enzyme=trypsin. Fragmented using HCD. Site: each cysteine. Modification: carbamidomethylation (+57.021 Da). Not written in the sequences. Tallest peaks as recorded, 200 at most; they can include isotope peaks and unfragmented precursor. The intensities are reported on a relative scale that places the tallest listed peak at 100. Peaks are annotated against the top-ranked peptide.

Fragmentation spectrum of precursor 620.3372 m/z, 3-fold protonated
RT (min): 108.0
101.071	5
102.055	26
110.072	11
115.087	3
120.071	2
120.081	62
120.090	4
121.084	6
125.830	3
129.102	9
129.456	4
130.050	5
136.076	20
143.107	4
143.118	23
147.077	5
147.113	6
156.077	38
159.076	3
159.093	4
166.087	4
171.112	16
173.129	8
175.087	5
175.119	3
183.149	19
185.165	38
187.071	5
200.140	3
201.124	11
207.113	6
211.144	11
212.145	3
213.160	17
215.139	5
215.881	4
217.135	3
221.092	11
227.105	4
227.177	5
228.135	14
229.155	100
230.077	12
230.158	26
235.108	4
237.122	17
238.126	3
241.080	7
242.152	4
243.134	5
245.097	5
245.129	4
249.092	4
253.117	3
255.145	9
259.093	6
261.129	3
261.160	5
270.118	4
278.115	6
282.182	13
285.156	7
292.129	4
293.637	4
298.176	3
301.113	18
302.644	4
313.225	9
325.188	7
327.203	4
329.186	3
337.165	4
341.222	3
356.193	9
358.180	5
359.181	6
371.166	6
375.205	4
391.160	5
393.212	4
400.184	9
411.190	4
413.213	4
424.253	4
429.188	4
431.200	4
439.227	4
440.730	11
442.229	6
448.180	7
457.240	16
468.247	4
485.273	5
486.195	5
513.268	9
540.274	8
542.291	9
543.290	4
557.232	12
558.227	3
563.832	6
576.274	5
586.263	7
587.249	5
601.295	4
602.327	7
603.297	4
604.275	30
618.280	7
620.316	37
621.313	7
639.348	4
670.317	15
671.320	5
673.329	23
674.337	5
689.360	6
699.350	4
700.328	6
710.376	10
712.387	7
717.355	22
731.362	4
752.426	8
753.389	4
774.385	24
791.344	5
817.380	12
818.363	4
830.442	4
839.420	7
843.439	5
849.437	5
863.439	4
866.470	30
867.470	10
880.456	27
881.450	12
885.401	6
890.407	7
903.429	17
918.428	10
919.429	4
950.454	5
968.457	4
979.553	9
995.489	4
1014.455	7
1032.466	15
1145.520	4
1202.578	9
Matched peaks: 156.077 (y1) | 270.118 (y2) | 371.166 (y3) | 486.195 (y4) | 557.232 (y5) | 670.317 (y6) | 880.456 (y8) | 440.730 (y8++) | 485.273 (b5) | 542.291 (b6) | 639.348 (b7) | 752.426 (b8) | 866.470 (b9) | 979.553 (b10) | 863.439 (y8-NH3) | 602.327 (y11-NH3++) | 468.247 (b5-NH3) | 849.437 (b9-NH3) | 102.055 (imm. E) | 110.072 (imm. H) | 543.290 (b6 isotope) | 671.320 (y6 isotope) | 867.470 (b9 isotope)
Putative IDs: {"KEGGLGPINIPLLADTNH": "firm, 99%"}
Formula: C82H135N23O26
Precursor error: -2.7 ppm
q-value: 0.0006
Residues whose order the peaks leave open: K1-L5, P11-L12